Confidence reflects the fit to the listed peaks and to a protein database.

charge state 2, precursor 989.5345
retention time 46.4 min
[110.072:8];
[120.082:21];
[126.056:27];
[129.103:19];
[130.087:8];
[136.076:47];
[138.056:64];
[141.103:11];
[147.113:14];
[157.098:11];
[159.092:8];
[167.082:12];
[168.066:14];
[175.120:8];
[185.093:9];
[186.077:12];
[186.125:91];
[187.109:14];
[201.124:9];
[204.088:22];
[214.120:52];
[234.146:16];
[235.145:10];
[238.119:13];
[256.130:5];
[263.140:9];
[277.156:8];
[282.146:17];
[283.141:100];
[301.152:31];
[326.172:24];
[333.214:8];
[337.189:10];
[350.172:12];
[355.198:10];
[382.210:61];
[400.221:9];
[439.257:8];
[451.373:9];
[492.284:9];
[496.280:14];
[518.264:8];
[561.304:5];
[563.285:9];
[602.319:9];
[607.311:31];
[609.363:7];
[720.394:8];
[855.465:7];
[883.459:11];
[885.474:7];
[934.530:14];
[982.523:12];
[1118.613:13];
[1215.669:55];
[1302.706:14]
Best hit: (+57.02)-GVSVYLSPPSPLDLYVSK
How sure: likely, 70%
Next best: other (long shot, 30%)
Peak identities: 129.103 (y1-H2O); 130.087 (y1-NH3); 136.076 (imm(Y)); 147.113 (y1); 157.098 (int SP-CO); 167.082 (int SP-H2O); 185.093 (int SP); 186.125 (a2); 187.109 (int VS); 201.124 (int LS); 214.120 (b2); 234.146 (y2); 235.145 (int VY-CO); 263.140 (int VY); 277.156 (int YL); 282.146 (int SPP); 283.141 (b3-H2O); 301.152 (b3); 326.172 (int PLD); 333.214 (y3); 350.172 (int SVY); 382.210 (b4-H2O); 400.221 (b4); 439.257 (int PLDL); 492.284 (int PPSPL); 496.280 (y4); 563.285 (b5); 602.319 (int PLDLY); 607.311 (int PPSPLD); 609.363 (y5); 934.530 (y8); 1118.613 (y10); 1215.669 (y11); 1302.706 (y12)

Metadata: Sample origin: Equus caballus. Recorded for this sample: material: synovial fluid; extract: native (no depletion). Protein digestion was performed with trypsin. Acquisition instrument: Q Exactive.